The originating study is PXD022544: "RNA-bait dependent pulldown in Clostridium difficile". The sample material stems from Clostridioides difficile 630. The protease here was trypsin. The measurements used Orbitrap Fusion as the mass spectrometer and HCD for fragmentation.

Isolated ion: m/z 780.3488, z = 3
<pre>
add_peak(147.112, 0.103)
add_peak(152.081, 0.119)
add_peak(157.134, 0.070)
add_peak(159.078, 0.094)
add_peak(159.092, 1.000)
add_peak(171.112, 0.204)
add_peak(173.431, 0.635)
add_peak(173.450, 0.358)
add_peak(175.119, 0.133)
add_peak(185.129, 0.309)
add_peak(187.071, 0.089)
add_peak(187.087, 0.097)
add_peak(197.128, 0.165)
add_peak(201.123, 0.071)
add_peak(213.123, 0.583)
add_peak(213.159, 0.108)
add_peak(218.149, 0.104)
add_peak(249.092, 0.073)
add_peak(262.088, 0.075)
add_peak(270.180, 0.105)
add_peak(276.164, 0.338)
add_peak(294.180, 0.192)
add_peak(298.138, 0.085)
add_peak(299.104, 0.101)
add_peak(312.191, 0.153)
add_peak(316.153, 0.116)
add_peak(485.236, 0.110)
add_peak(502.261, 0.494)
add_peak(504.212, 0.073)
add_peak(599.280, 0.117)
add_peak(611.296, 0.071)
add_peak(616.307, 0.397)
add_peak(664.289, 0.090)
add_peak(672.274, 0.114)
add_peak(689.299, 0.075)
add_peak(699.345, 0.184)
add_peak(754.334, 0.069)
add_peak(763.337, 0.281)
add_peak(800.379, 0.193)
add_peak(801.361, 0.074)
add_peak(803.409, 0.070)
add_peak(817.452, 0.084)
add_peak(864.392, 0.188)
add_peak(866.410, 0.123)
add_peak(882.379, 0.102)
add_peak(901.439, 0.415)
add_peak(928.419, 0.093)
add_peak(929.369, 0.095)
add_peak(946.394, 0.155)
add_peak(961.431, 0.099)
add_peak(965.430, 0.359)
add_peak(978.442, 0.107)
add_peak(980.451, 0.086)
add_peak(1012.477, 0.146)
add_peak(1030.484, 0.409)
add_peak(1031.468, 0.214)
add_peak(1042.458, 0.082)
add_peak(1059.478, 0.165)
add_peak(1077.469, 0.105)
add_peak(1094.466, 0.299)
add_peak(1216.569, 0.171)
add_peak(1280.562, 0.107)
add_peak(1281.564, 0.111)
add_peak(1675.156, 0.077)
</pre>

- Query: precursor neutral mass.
  M = (m/z − 1.00728) × 3 = 2338.025 Da.

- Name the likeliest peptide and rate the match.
  1. GLGEM[Oxidation]NAEQLWETTM[Oxidation]NPETR (confidence 99%)

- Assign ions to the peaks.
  [(159.078, "internal GE-CO"), (159.092, "W immonium"), (171.112, "b2"), (175.119, "y1"), (187.071, "internal GE"), (249.092, "internal TM[Oxidation]"), (262.088, "internal M[Oxidation]N"), (276.164, "y2"), (485.236, "y4-NH3"), (502.261, "y4"), (504.212, "b5"), (599.280, "y5-NH3"), (616.307, "y5"), (672.274, "b7-NH3"), (689.299, "b7"), (699.345, "y6-CH4SO"), (754.334, "b8-CH4SO"), (763.337, "y6"), (864.392, "y7"), (901.439, "y8-CH4SO"), (929.369, "b9-NH3"), (946.394, "b9"), (965.430, "y8"), (1030.484, "y9-CH4SO"), (1042.458, "b10-NH3"), (1059.478, "b10"), (1077.469, "y9-NH3"), (1094.466, "y9"), (1280.562, "y10"), (1281.564, "y10 isotope")]

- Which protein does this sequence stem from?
  DNA gyrase subunit B (gyrB, Q18C89), residues 570 to 589.

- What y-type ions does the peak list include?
  y1, y2, y4, y5, y6, y7, y8, y9 and y10.

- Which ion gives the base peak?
  Ion: W immonium. m/z: 159.092. Corresponds to the immonium ion of tryptophan.

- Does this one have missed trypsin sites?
  None were missed.